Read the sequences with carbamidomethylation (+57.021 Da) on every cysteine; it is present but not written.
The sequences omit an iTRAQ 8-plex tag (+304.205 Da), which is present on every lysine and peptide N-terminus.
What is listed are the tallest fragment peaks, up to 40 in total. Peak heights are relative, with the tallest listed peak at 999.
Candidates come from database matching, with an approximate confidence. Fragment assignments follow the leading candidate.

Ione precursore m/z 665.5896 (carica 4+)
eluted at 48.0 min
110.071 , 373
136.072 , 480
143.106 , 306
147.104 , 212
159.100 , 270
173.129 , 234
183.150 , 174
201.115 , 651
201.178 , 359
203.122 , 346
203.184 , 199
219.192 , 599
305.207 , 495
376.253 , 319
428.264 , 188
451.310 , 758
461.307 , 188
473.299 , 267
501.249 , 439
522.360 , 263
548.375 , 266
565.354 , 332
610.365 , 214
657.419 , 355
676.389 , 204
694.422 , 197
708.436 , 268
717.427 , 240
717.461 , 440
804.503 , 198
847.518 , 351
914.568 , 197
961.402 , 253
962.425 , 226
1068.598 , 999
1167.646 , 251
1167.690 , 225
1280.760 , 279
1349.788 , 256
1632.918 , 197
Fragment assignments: y_3 501.249, y_9 961.402, b_1 376.253, b_7 1068.598, b_8 1167.646, b_9 1280.760, b_10-18 1349.788, imm. H 110.071
Top hit: AILDHVDVLSMSLGGGSSDYYR
Chance of being right: 0.90
Mass error: +1.0 ppm | Share of listed intensity explained: 24% | Backbone bonds with an ion: 6 of 21 | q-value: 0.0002 | Source protein: Subtilisin-like protease SBT1.7 (Ahy_A01g003473, A0A445ETI5) | Position in protein: 269-290 | Organism: Arachis hypogaea | Residues the ladder does not order: I2-D7, S10-L13, G14-D19, Y20-R22

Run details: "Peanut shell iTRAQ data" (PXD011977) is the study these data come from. Sampled organism(s): Arachis hypogaea. Experimental condition: run type: fraction series; material: shell; extract: high-pH reversed-phase peptide fraction; itraq channels: mixed treatment conditions. Proteolysis: trypsin. Which instrument? TripleTOF 5600.